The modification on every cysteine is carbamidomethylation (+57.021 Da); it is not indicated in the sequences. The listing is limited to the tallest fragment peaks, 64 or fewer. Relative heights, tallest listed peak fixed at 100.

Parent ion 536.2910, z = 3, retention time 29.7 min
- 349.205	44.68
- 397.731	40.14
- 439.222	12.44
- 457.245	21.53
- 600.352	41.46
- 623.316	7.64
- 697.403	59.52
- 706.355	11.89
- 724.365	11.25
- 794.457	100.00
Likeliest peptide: QQSLPSTAPPPQSLR - 90%
Chemical formula: C69H115N21O23
Cleavages seen: 4 of 14
Neutral mass: 1605.851 Da
Order taken from the database: Q1-L4, P5-A8, P11-R15
Peaks accounted for:
- 600.352: y5+
- 697.403: y6+
- 349.205: y6++
- 794.457: y7+
- 397.731: y7++
- 457.245: b4+
- 623.316: b6-H2O+
- 724.365: b7-H2O+

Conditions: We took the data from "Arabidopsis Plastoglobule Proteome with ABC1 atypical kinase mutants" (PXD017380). The analysed material came from Arabidopsis thaliana. Sample details: strain: Col-0; time: 2.5 weeks growth; medium: soil, 16 hour photoperiod. Peptides were produced with trypsin as the protease. Which instrument? Q Exactive.